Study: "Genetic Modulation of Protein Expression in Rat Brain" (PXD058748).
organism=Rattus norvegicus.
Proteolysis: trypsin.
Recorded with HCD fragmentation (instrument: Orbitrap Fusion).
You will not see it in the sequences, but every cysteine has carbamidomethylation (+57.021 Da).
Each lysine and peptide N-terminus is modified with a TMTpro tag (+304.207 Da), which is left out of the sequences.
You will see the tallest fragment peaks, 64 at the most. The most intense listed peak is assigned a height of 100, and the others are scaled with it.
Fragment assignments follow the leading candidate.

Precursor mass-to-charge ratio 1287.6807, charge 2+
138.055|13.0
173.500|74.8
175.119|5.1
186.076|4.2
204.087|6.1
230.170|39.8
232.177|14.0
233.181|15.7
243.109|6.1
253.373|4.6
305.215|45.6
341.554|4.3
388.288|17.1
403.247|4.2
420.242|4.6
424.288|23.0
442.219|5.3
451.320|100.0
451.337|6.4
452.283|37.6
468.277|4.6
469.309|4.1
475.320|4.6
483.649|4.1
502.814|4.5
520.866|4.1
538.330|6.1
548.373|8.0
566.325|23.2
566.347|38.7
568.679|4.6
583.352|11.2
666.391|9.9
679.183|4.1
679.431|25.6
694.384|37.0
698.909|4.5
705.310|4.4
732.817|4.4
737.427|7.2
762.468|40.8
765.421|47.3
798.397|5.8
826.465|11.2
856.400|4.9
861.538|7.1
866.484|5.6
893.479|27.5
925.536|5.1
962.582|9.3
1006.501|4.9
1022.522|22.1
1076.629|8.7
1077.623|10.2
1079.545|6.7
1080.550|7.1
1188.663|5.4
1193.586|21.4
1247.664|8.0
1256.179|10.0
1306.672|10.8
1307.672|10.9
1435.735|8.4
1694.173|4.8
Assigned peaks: y(1) 451.32 | b(4) 765.42 | tag ion 305.22 | y(4)-CH4SO 762.47 | y(2) 566.35 | b(1) 452.28 | b(3) 694.38 | b(5) 893.48 | y(3) 679.43 | b(2) 566.33 | a(1) 424.29 | b(6) 1022.52 | b(8) 1193.59 | y(4) 826.47 | b(9) iso1 1307.67 | b(9) 1306.67 | y(7)-CH4SO iso1 1077.62 | a(3) 666.39 | y(6)-CH4SO 962.58 | y(7)-CH4SO 1076.63 | a(4) 737.43 | b(7) iso1 1080.55 | y(5)-CH4SO 861.54 | b(7) 1079.55 | internal NQ 243.11 | a(2) 538.33 | y(5) 925.54
Peptide call: FNQAQEGNIQNTVM[Oxidation]LDK (prob. 0.99)
Mods: oxidation on M14
Formula: C98[13C]14H182N26[15N]4O36S
Error: +2.5 ppm
Matched intensity: 64%